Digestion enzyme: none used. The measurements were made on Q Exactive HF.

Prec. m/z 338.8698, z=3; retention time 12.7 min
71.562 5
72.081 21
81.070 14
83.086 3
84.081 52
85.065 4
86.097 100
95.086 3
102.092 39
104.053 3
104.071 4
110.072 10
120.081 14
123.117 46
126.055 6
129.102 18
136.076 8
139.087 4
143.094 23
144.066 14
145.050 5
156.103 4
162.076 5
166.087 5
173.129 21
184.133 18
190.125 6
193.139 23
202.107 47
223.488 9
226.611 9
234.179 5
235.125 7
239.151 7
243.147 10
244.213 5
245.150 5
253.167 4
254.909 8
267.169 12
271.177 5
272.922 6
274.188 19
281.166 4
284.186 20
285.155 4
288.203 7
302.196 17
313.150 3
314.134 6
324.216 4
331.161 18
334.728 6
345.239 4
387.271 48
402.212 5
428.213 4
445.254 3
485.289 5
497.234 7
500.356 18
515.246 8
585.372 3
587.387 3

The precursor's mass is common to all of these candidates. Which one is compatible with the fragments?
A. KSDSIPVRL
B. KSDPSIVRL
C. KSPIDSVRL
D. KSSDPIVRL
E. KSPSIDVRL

B (KSDPSIVRL).

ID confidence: 0.99
Peak labels: immonium V at 72.081 | immonium K-NH3 at 84.081 | immonium L/I at 86.097 | b(3)++ at 166.087 | y(2)-NH3 at 271.177 | y(2) at 288.203 | b(3)-H2O at 313.150 | b(3)-NH3 at 314.134 | b(3) at 331.161 | y(3) at 387.271 | b(4) at 428.213 | b(5)-H2O at 497.234 | y(4) at 500.356 | b(5) at 515.246 | y(5) at 587.387